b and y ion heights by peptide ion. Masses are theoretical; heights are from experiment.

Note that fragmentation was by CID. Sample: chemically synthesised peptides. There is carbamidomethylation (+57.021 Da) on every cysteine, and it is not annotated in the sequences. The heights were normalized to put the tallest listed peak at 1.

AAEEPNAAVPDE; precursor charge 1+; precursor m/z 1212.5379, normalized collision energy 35
612.262 ... 0.02 b6 | 683.299 ... 0.04 b7 | 754.337 ... 0.09 b8 | 812.378 ... 0.05 y8 | 853.405 ... 1.00 b9 | 941.421 ... 0.01 y9 | 1065.485 ... 0.02 b11

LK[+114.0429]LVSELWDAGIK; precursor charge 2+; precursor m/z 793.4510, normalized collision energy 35
260.197 ... 0.01 y2 | 317.218 ... 0.06 y3 | 356.229 ... 0.30 b2 | 388.255 ... 0.29 y4 | 392.732 ... 0.03 b6^2 | 466.248 ... 0.02 y8^2 | 469.313 ... 0.37 b3 | 503.282 ... 0.19 y5 | 542.313 ... 0.03 b8^2 | 559.298 ... 0.01 y10^2
568.382 ... 0.45 b4 | 599.827 ... 0.02 b9^2 | 615.840 ... 0.04 y11^2 | 635.346 ... 0.03 b10^2 | 655.414 ... 0.16 b5 | 663.856 ... 0.03 b11^2 | 689.362 ... 0.28 y6 | 720.398 ... 0.03 b12^2 | 736.909 ... 0.42 y12^2 | 784.456 ... 0.56 b6
802.446 ... 0.15 y7 | 897.540 ... 0.21 b7 | 931.488 ... 0.17 y8 | 1018.520 ... 0.93 y9 | 1083.620 ... 0.15 b8 | 1117.589 ... 0.60 y10 | 1198.647 ... 0.18 b9 | 1230.673 ... 1.00 y11 | 1269.684 ... 0.06 b10 | 1326.705 ... 0.06 b11
1439.789 ... 0.10 b12

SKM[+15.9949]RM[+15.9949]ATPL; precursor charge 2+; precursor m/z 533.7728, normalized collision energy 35
216.134 ... 0.05 b2 | 229.155 ... 1.00 y2 | 330.202 ... 0.08 y3 | 419.699 ... 0.28 b7^2 | 468.225 ... 0.15 b8^2 | 490.257 ... 0.10 y8^2 | 519.271 ... 0.05 b4 | 704.376 ... 0.05 y6 | 737.343 ... 0.15 b6 | 838.391 ... 1.00 b7
851.411 ... 0.15 y7

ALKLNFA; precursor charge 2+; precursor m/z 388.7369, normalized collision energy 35
185.128 ... 0.34 b2 | 237.123 ... 0.17 y2 | 313.223 ... 0.04 b3 | 344.213 ... 0.28 b6^2 | 351.166 ... 0.03 y3 | 353.218 ... 0.04 y6^2 | 426.307 ... 0.04 b4 | 464.250 ... 0.06 y4 | 540.350 ... 0.18 b5 | 592.345 ... 1.00 y5
687.419 ... 0.34 b6 | 705.429 ... 0.03 y6

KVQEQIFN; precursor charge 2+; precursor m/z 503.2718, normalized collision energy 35
228.171 ... 0.10 b2 | 243.140 ... 0.06 b4^2 | 356.229 ... 0.52 b3 | 363.711 ... 0.16 b6^2 | 393.213 ... 0.40 y3 | 437.245 ... 0.82 b7^2 | 485.272 ... 1.00 b4 | 521.272 ... 0.20 y4 | 613.330 ... 0.56 b5 | 650.314 ... 0.34 y5
778.373 ... 0.08 y6 | 873.483 ... 0.06 b7